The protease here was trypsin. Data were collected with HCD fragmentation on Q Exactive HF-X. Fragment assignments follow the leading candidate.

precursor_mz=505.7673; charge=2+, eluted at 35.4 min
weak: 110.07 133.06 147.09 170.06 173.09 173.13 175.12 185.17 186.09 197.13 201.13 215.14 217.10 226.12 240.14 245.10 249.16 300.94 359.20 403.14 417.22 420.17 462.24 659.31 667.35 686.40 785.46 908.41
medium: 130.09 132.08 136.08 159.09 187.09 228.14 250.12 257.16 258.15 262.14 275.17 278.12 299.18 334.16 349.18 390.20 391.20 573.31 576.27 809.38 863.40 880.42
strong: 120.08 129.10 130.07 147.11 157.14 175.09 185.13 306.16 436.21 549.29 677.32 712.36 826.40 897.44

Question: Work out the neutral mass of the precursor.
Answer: 1009.520 Da, calculated as (m/z − 1.00728) × 2.

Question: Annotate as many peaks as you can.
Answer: y_1 +K at 147.11, y_2 +D at 262.14, y_3 +S at 349.18, y_4 +S at 436.21, y_5 +L at 549.29, y_6 +Y at 712.36, y_7 +N at 826.40, y_8 +A at 897.44, b_2 +LA at 185.13, b_3 +N at 299.18, b_4 +Y at 462.24, y_1-H2O at 129.10, y_1-NH3 at 130.09, y_7-NH3 at 809.38, y_8-NH3 at 880.42, a_2 at 157.14, int NYL at 391.20, Y immonium at 136.08

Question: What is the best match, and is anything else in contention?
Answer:
- LANYLSSDK	confident, 99%

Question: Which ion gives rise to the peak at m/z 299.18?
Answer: m/z 299.18 is due to b_3, that is, the first 3 residues (LAN), charge 1+.